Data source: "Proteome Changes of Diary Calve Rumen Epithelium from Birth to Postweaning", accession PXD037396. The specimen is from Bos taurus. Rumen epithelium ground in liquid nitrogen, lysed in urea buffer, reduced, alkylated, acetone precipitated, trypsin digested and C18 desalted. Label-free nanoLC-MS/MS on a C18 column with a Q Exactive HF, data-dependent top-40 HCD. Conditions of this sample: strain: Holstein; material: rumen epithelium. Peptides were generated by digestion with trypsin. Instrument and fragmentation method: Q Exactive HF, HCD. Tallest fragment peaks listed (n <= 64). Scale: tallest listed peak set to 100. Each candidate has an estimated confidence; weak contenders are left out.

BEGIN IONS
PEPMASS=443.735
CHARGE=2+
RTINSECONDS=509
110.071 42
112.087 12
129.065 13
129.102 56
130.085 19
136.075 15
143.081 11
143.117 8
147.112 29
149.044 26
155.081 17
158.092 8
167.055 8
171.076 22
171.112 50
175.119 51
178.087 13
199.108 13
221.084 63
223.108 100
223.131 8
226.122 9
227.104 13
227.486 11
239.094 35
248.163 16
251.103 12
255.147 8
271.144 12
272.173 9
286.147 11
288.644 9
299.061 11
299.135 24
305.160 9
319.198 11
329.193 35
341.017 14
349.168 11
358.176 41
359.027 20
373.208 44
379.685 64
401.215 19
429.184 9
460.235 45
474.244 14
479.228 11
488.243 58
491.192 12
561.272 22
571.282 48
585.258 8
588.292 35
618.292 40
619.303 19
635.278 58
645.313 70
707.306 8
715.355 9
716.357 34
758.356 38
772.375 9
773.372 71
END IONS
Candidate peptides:
* LGAGGASPEK (almost certain, 99%)
Calculated mass: 885.4556 Da
Intensity explained: 31%
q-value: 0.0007
Measured neutral mass: 885.455 Da
Marked peaks:
m/z 129.102: y1-H2O
m/z 130.085: y1-NH3
m/z 143.117: a2
m/z 147.112: y1
m/z 171.112: b2
m/z 373.208: y3
m/z 460.235: y4
m/z 571.282: y6-NH3
m/z 588.292: y6
m/z 645.313: y7
m/z 716.357: y8
m/z 773.372: y9